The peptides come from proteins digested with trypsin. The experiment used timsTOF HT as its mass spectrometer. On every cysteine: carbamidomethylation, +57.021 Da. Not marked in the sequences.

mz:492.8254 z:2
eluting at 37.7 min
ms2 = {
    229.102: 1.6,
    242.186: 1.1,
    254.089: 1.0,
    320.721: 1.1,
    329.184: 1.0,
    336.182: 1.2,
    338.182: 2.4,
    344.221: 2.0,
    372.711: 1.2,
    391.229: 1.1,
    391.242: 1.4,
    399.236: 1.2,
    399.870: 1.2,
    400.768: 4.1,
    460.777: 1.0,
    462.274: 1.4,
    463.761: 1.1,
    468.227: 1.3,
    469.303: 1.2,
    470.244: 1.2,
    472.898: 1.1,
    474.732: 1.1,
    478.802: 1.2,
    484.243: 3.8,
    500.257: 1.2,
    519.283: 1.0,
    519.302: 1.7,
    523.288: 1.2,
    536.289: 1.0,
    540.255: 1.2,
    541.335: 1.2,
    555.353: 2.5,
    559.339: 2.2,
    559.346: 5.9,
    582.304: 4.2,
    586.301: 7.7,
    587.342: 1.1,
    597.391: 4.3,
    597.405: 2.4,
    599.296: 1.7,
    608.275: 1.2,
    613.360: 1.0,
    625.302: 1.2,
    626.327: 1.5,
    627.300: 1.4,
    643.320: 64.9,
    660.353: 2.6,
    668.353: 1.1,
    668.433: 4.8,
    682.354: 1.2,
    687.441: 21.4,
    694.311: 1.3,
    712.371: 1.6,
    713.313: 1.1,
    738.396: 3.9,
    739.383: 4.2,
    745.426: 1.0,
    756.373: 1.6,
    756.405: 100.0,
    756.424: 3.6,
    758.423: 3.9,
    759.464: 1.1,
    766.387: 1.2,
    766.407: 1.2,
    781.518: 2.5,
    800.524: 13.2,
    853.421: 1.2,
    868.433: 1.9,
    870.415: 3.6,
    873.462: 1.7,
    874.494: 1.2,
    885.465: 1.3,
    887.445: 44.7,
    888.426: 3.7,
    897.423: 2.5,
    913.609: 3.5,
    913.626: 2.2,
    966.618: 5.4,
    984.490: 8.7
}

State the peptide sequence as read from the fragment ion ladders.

The 2+ precursor ion, m/z 492.8254, has neutral mass 983.636 Da.

Stepping through the y ions from the C-terminus, beginning from water plus a proton (19.018):
y(n) 559.346: +540.328 = an unresolved gap
y(n) 687.441: +128.095 = K
y(n) 800.524: +113.083 = L/I
y(n) 913.609: +113.085 = L/I
Remainder from the last y ion to MH+: 71.03 = A

b series, N-terminal residue first, counted from a proton (1.007):
b(n) 555.353: +554.346 = an unresolved gap
b(n) 668.433: +113.080 = L/I
b(n) 781.518: +113.085 = L/I
Whole peptide (MH+, less water) minus the last b ion: 185.11 = a gap that may be G + K (this step gives no order)

From b 555.353, y 559.346 and the neutral mass: 129.05 = E

These singly charged ions give only part of the sequence: ALLKELL[185.11 Da]. L is written for L/I.

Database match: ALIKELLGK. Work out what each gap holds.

- GK: calculated 185.116, observed 185.11
The peptide's calculated mass is 983.638 Da.

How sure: very strong, 99%
Fragment assignments:
344.221  y6++
400.768  y7++
541.335  y5-H2O
555.353  b5
559.346  y5
668.433  b6
687.441  y6
781.518  b7
800.524  y7
913.609  y8